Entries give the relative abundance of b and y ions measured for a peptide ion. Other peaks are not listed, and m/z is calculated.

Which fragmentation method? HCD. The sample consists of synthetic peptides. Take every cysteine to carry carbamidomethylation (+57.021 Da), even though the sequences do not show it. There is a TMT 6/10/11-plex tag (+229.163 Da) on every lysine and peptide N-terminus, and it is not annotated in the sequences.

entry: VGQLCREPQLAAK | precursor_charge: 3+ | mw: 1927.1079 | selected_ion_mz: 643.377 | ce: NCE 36
#Mass  Intensity (%)  assignment
316.221  2  y4^2
329.239  38  b1
376.276  50  y1
386.260  12  b2
428.776  14  y6^2
447.313  54  y2
472.271  37  b6^2
493.298  2  y7^2
514.319  31  b3
518.350  77  y3
536.792  48  b7^2
571.348  9  y8^2
585.319  8  b8^2
627.403  39  b4
631.434  47  y4
649.348  28  b9^2
651.364  13  y9^2
705.890  20  b10^2
707.906  14  y10^2
741.408  28  b11^2
759.493  14  y5
771.935  8  y11^2
776.927  17  b12^2
787.433  19  b5
800.446  100  y12^2
856.545  84  y6
943.534  15  b6
985.588  16  y7
1072.577  8  b7
1297.688  4  b9
1414.804  2  y10
1481.810  4  b11
1599.884  3  y12

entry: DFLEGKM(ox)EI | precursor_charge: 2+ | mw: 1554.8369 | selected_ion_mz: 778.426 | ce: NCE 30
#Mass  Intensity (%)  assignment
345.197  100  b1
408.180  2  y3
492.266  42  b2
574.839  54  b6^2
605.350  40  b3
648.357  23  b7^2
712.878  78  b8^2
734.392  77  b4
765.438  5  y4
791.414  8  b5
822.459  34  y5
951.502  14  y6
1064.586  10  y7
1148.672  7  b6
1211.654  16  y8

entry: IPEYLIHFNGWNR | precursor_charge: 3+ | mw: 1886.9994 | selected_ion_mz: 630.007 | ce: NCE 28
#Mass  Intensity (%)  assignment
175.119  6  y1
289.162  2  y2
343.254  23  b1
465.720  100  y7^2
475.241  2  y3
522.262  18  y8^2
532.263  12  y4
548.324  56  b7^2
569.350  27  b3
578.804  5  y9^2
621.858  22  b8^2
646.306  46  y5
660.336  16  y10^2
678.879  9  b9^2
707.390  6  b10^2
732.413  42  b4
773.383  23  y12^2
793.374  76  y6
800.430  3  b11^2
845.497  58  b5
857.451  5  b12^2
930.433  47  y7
958.581  57  b6
1043.517  10  y8
1156.601  1  y9

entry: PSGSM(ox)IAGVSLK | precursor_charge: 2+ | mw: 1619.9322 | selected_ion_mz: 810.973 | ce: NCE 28
#Mass  Intensity (%)  assignment
376.276  100  y1
414.255  24  b2
471.276  14  b3
489.360  29  y2
558.308  24  b4
576.392  71  y3
675.460  14  y4
705.344  24  b5
732.482  33  y5
818.428  29  b6
889.465  29  b7
916.603  19  y7
946.487  10  b8
1045.555  29  b9
1132.587  10  b10
1245.671  10  b11

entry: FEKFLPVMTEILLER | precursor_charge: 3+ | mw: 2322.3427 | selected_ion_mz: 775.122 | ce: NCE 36
#Mass  Intensity (%)  assignment
175.119  31  y1
377.239  8  b1
432.273  15  b3^2
505.807  61  b4^2
530.330  5  y4
562.349  97  b5^2
610.876  9  b6^2
643.414  14  y5
660.410  31  b7^2
725.930  12  b8^2
772.456  6  y6
776.454  6  b9^2
840.975  36  b10^2
863.539  5  b3
873.504  19  y7
897.517  17  b11^2
909.542  7  y13^2
954.059  6  b12^2
974.063  4  y14^2
1004.544  24  y8
1010.608  10  b4
1075.123  4  b14^2
1103.613  11  y9
1123.692  11  b5
1200.666  100  y10
1313.750  10  y11
1460.818  5  y12

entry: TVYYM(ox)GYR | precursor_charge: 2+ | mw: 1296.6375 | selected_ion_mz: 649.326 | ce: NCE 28
#Mass  Intensity (%)  assignment
175.119  100  y1
331.218  49  b1
395.204  10  y3
430.286  44  b2
593.350  45  b3
705.302  7  y5
756.413  44  b4
868.366  14  y6
903.448  37  b5
960.470  23  b6
967.434  13  y7
1123.533  21  b7

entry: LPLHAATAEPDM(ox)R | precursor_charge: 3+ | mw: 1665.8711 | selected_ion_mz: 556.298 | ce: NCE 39
#Mass  Intensity (%)  assignment
175.119  6  y1
322.154  13  y2
343.254  25  b1
345.729  56  b4^2
381.247  24  b5^2
416.766  9  b6^2
440.307  12  b2
467.290  3  b7^2
502.808  1  b8^2
534.234  7  y4
553.391  100  b3
567.329  3  b9^2
663.277  2  y5
690.450  4  b4
734.314  3  y6
761.487  2  b5
835.361  3  y7
906.399  3  y8
977.436  2  y9

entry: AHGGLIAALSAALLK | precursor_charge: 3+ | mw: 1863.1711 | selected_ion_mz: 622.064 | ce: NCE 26
#Mass  Intensity (%)  assignment
333.200  2  b5^2
376.276  58  y1
389.742  6  b6^2
425.261  22  b7^2
460.779  62  b8^2
489.360  62  y2
517.321  37  b9^2
560.837  23  b10^2
596.356  18  b11^2
602.444  36  y3
631.875  100  b12^2
665.393  2  b5
673.481  29  y4
688.417  29  b13^2
744.518  14  y5
744.959  5  b14^2
778.477  2  b6
831.550  15  y6
849.514  2  b7
920.552  3  b8
944.634  3  y7
1015.671  1  y8
1033.636  2  b9